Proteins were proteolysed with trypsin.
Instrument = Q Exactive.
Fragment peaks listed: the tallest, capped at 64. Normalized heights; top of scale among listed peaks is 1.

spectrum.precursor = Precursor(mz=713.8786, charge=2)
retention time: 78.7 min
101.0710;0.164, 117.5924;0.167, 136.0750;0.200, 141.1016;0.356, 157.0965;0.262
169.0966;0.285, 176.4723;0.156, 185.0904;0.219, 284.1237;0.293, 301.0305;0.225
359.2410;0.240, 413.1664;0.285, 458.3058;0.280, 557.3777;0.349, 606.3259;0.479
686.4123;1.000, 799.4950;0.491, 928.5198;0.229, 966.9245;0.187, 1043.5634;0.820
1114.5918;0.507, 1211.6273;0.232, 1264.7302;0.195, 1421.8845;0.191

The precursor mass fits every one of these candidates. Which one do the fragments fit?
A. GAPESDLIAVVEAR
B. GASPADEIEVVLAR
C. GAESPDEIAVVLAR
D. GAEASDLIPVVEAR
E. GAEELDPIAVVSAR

Best fit: B

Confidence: 0.99
Peak assignments: 686.4123 y6; 1043.5634 y9; 1114.5918 y10; 799.4950 y7; 606.3259 y11^2; 141.1016 internal-PA-28; 557.3777 y5; 284.1237 internal-PAD; 169.0966 internal-PA; 458.3058 y4; 157.0965 internal-SP-28; 359.2410 y3; 1211.6273 y11; 928.5198 y8; 185.0904 internal-SP; 101.0710 a2